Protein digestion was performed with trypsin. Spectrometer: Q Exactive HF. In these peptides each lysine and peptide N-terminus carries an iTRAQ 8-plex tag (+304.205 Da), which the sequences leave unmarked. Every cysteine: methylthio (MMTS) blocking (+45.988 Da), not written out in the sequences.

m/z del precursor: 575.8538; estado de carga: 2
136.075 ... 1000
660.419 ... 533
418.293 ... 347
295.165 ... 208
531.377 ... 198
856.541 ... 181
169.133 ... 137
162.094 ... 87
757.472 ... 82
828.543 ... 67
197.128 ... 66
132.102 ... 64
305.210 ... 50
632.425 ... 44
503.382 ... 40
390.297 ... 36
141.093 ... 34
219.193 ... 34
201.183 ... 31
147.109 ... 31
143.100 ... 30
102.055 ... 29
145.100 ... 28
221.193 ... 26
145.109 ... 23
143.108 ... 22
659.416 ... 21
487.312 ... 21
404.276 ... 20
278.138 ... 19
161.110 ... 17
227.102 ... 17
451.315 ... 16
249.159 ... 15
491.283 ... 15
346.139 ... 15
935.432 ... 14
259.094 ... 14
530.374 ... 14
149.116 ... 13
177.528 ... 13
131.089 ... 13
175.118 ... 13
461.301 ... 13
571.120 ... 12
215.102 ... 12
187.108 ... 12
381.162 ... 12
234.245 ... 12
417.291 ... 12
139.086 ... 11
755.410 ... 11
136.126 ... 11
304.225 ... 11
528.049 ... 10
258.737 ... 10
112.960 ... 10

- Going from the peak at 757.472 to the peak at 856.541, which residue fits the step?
  The two peaks differ by 99.069; this matches valine (V), residue mass 99.068.

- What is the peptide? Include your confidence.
  LLEPVYL - 98%

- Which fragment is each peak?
  102.06 immonium E, 132.10 y1, 136.08 immonium Y, 169.13 internal-PV-28, 197.13 internal-PV, 227.10 internal-EP, 295.17 y2, 305.21 intact tag, 390.30 a1, 418.29 b1, 491.28 y4, 503.38 a2, 531.38 b2, 632.43 a3, 660.42 b3, 757.47 b4, 828.54 a5, 856.54 b5